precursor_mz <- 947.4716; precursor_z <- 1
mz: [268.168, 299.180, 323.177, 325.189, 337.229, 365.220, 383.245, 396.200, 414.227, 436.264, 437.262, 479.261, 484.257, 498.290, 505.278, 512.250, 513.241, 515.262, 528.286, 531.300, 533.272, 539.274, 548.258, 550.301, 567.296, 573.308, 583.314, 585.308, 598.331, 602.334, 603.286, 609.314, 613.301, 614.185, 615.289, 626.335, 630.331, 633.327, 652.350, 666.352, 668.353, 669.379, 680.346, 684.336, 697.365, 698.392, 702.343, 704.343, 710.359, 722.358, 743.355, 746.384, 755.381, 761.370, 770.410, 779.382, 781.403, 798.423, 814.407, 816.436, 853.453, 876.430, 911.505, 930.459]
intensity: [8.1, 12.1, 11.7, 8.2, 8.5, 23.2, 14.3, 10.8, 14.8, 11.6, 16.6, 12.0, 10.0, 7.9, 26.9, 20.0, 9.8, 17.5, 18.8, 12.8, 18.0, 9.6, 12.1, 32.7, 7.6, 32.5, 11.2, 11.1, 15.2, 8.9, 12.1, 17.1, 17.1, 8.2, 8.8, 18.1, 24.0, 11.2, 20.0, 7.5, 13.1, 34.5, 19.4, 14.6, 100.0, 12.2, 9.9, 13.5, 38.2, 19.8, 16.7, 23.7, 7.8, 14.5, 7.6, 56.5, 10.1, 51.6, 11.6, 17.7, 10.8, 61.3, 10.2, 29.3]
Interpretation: APGPINFTM
ID confidence: 99%
Mods: none | Calculated mass: 946.4582 Da | Mass error: +6.4 ppm | Bonds covered: 8 of 8 | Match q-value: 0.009 | Observed mass: 946.464 Da
Fragment assignments: 268.168 int GPI, 323.177 b4, 325.189 int PIN, 365.220 int PGPI, 436.264 b5, 479.261 int PGPIN, 533.272 b6-NH3, 550.301 b6, 573.308 int PINFT, 626.335 int PGPINF, 669.379 a7, 680.346 b7-NH3, 697.365 b7, 704.343 y6-H2O, 722.358 y6, 761.370 y7-H2O, 779.382 y7, 781.403 b8-NH3, 798.423 b8, 876.430 y8, 930.459 p-NH3

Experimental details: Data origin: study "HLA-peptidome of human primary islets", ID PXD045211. The sample under study is from Homo sapiens. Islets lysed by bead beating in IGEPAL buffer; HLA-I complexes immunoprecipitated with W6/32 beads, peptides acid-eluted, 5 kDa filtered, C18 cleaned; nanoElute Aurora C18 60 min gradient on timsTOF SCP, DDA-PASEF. Experimental condition: material: pancreatic islets; clinical group: non-diabetic donor; treatment: none (untreated); extract: HLA class I-bound peptides (W6/32 immunoprecipitation). The experiment did not involve protease digestion of the sample. Data were collected on timsTOF SCP.